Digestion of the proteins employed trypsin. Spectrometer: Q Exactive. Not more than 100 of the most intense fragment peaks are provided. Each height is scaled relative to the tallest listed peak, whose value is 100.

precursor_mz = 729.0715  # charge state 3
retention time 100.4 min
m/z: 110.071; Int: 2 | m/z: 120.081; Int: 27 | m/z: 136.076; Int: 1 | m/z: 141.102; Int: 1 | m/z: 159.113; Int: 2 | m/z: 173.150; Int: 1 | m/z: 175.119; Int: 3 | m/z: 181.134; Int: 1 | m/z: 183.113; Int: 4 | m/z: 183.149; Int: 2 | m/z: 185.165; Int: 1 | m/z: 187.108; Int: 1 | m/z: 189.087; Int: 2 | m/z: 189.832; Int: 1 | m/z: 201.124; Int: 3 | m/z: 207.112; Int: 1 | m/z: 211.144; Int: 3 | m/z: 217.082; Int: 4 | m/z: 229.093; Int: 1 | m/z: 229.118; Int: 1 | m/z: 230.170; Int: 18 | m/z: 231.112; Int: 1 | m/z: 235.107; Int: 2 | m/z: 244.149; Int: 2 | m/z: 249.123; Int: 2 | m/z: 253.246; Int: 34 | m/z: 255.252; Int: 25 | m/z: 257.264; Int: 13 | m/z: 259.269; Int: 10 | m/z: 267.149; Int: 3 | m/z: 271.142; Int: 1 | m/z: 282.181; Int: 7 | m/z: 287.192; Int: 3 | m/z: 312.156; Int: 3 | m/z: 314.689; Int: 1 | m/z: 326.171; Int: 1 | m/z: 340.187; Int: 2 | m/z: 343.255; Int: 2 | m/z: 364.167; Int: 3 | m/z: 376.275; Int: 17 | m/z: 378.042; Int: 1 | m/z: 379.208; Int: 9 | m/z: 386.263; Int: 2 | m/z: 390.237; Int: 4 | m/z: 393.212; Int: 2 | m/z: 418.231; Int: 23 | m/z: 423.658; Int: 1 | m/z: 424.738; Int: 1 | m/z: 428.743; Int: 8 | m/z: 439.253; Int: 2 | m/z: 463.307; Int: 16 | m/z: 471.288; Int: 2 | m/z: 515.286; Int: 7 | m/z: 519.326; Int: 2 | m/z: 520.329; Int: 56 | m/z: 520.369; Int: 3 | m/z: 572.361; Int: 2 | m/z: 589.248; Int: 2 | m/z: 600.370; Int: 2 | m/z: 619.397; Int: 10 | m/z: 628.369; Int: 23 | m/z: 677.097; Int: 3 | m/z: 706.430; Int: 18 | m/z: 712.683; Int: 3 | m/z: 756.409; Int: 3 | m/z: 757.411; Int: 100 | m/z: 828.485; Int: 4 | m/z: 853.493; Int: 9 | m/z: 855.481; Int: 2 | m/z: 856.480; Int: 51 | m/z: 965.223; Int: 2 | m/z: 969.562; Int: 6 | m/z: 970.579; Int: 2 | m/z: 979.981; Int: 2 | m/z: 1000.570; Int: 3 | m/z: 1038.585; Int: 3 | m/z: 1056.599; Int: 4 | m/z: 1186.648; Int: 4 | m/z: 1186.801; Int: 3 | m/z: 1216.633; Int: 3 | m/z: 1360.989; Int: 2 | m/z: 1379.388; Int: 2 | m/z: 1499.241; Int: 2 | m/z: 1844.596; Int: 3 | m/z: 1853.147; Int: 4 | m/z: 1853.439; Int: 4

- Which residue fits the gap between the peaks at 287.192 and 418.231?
  The residue mass of methionine (M) is 131.040, which matches the gap of 131.039.

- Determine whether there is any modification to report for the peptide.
  Yes, as follows: a TMT 6/10/11-plex tag on the N-terminus and a TMT 6/10/11-plex tag on K16.

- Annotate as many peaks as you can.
  b5 at 757.411, y3 at 520.329, b6 at 856.480, Imm-F at 120.081, b2 at 418.231, b4 at 628.369, y5 at 706.430, intact tag at 230.170, y1 at 376.275, y2 at 463.307, y4 at 619.397, y6 at 853.493, b3 at 515.286, b7 at 969.562, a2 at 390.237, a6 at 828.485, b8 at 1056.599, SE internal at 217.082, IS-H2O internal at 183.113, b1 at 287.192, PL internal at 211.144, b8-H2O at 1038.585, y9 at 1216.633, IS internal at 201.124, y7 at 1000.570, a4 at 600.370, FS internal at 235.107, PL-CO internal at 183.149, PLEV internal at 439.253, SV-CO internal at 159.113, SE-CO internal at 189.087, PLE internal at 340.187, SV internal at 187.108, FS-CO internal at 207.112, EV internal at 229.118

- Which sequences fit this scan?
  (tmt)-GMPLEVISEFFSVGSK(tmt)
Confidence: 99%
Other candidates: none in contention

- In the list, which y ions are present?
  y1, y2, y3, y4, y5, y6, y7 and y9.

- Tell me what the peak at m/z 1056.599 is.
  The peak at m/z 1056.599 is assigned to b8, which represents the first 8 residues (GMPLEVIS), charge 1+.

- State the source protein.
  Monosaccharide-sensing protein 2 (KIW84_050273, A0A9D5ABV3, Pisum sativum), residues 705 to 720.

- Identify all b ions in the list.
  b1, b2, b3, b4, b5, b6, b7 and b8.